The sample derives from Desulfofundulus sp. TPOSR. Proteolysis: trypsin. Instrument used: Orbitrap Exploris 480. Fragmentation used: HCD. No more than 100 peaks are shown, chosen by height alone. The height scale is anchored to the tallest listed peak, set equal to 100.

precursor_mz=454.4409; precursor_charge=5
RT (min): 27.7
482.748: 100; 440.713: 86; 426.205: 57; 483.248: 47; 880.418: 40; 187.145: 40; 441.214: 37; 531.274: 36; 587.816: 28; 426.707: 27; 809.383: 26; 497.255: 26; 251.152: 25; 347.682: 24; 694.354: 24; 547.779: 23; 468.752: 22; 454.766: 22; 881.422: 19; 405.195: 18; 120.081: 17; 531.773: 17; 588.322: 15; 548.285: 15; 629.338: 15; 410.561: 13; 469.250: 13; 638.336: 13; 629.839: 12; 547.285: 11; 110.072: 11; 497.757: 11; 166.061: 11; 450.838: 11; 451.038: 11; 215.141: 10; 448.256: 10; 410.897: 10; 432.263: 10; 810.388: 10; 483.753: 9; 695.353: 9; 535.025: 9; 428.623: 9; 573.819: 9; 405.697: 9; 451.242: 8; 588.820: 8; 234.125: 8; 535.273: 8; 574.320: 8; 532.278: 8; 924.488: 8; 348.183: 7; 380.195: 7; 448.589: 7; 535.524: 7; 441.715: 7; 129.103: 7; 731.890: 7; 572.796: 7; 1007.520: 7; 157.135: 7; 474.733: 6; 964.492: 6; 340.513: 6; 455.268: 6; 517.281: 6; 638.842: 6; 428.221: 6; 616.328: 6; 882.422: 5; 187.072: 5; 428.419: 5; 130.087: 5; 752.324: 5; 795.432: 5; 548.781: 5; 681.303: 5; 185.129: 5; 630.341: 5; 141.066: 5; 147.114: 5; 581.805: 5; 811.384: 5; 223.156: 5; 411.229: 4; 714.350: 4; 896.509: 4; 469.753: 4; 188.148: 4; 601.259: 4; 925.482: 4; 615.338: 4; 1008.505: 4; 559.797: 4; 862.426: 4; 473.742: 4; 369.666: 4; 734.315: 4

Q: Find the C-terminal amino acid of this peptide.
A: Lysine (K).

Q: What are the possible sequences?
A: IHEEGERIPLTIADFDREK
Confidence: confident, 99%

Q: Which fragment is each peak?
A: 482.75 b8 2+ | 440.71 y7 2+ | 426.21 b7 2+ | 483.25 b8 2+ M+1 | 880.42 y7 | 187.15 internal LT-CO | 441.21 y7 2+ M+1 | 531.27 b9 2+ | 587.82 b10 2+ | 426.71 b7 2+ M+1 | 809.38 y6 | 497.26 y8 2+ | 251.15 b2 | 347.68 y5 2+ | 694.35 y5 | 547.78 y9 2+ | 881.42 y7 M+1 | 405.20 y6 2+ | 120.08 Imm-F | 531.77 b9 2+ M+1 | 588.32 b10 2+ M+1 | 548.29 y9 2+ M+1 | 629.34 b11-H2O 2+ | 638.34 b11 2+ | 629.84 b11-H2O 2+ M+1 | 547.29 y4 | 110.07 Imm-H | 497.76 y8 2+ M+1 | 450.84 precursor-H2O 5+ | 451.04 precursor-NH3 5+ | 215.14 internal LT | 432.26 y3 | 810.39 y6 M+1 | 483.75 b8 2+ M+2 | 695.35 y5 M+1 | 405.70 y6 2+ M+1 | 451.24 precursor-NH3 5+ M+1 | 588.82 b10 2+ M+2 | 532.28 b9 2+ M+2 | 348.18 y5 2+ M+1 | 380.20 b3 | 441.72 y7 2+ M+2 | 129.10 y1-H2O | 157.14 internal IA-CO | 964.49 b8 | 638.84 b11 2+ M+1 | 882.42 y7 M+2 | 187.07 internal EG | 130.09 y1-NH3 | 185.13 internal IA | 630.34 b11-H2O 2+ M+2 | 147.11 y1 | 811.38 y6 M+2 | 223.16 a2 | 188.15 internal LT-CO M+1 | 473.74 b8-H2O 2+

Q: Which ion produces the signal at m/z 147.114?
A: What appears at m/z 147.114 is y1, namely the last residue (K), charge 1+.